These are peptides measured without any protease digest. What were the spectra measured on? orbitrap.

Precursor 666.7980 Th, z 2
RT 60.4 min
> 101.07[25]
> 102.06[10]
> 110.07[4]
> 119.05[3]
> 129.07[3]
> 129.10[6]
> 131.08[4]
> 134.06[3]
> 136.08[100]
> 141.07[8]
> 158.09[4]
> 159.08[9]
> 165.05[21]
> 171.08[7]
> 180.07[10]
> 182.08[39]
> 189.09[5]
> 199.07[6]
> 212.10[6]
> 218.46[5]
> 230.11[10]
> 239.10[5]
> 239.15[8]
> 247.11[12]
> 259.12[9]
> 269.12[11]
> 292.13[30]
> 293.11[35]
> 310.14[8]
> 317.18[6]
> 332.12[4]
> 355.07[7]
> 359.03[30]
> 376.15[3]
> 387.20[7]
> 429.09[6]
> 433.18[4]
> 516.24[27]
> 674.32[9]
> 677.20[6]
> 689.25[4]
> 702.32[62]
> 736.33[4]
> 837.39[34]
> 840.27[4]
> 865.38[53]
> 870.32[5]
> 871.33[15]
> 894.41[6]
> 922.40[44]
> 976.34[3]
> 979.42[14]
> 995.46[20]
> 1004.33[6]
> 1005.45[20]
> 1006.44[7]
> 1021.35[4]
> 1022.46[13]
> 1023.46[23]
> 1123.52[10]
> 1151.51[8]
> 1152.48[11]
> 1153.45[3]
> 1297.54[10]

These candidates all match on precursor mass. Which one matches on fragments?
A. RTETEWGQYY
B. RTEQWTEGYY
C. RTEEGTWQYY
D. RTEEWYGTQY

The answer is RTEEWYGTQY, option D.

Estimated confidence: 99%
Peaks accounted for:
182.08 y1
310.14 y2
387.20 b3
516.24 b4
702.32 b5
865.38 b6
922.40 b7
1023.46 b8
1151.51 b9
292.13 y2-H2O
293.11 y2-NH3
1005.45 b8-H2O
674.32 a5
837.39 a6
894.41 a7
1123.52 a9
131.08 internal GT-CO
141.07 internal GT-H2O
159.08 internal GT
212.10 internal TQ-H2O
230.11 internal TQ
101.07 immonium Q
102.06 immonium E
136.08 immonium Y